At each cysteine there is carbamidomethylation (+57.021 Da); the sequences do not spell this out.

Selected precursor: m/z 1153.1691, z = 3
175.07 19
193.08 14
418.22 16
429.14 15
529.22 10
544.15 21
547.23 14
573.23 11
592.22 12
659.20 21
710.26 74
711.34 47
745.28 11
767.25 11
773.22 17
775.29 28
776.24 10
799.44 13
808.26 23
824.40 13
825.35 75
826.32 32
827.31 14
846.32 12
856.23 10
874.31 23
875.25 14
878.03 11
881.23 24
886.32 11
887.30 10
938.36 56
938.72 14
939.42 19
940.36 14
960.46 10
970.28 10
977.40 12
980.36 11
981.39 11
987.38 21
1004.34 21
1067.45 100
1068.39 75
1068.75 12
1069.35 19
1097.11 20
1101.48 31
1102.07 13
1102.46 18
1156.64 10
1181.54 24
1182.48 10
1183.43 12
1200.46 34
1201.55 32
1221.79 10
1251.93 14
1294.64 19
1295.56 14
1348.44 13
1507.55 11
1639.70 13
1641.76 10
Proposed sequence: GYGTDGSHVLNVFGTPSEDDDNIEIDYENER
Est. probability: 99%
Other candidates: none close
Elemental formula: C146H213N39O59
Calculated monoisotopic mass: 3456.4866 Da
Precursor error: -0.3 ppm
Share of listed intensity explained: 57%
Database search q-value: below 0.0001
Source protein: Hemolysin-type calcium-binding region (Tery_0424, Q119E0)
Position in protein: 496-526
Species: Trichodesmium erythraeum
Order not fixed by the main ion series: G1-H8, F13-T15, P16-E18, N22-I23, N29-E30
Labelled peaks:
175.07  y1
193.08  a2
418.22  y3
529.22  y4-H2O
547.23  y4
710.26  y5
775.29  b8
776.24  b8 M+1
808.26  y6-NH3
825.35  y6
826.32  y6 M+1
846.32  a9
856.23  b9-H2O
874.31  b9
875.25  b9 M+1
938.36  y7
977.40  y16^2+
987.38  b10
1067.45  y8
1068.39  y8 M+1
1101.48  b11
1183.43  b12-NH3
1200.46  b12
1294.64  y10
1295.56  y10 M+1
1507.55  y12-NH3
1639.70  y13

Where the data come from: Sample organism: Trichodesmium erythraeum IMS101. Sample conditions: strain: IMS101. Peptides were produced with trypsin as the protease. MS instrument: Orbitrap Fusion. Fragment tolerance: 0.5 m/z.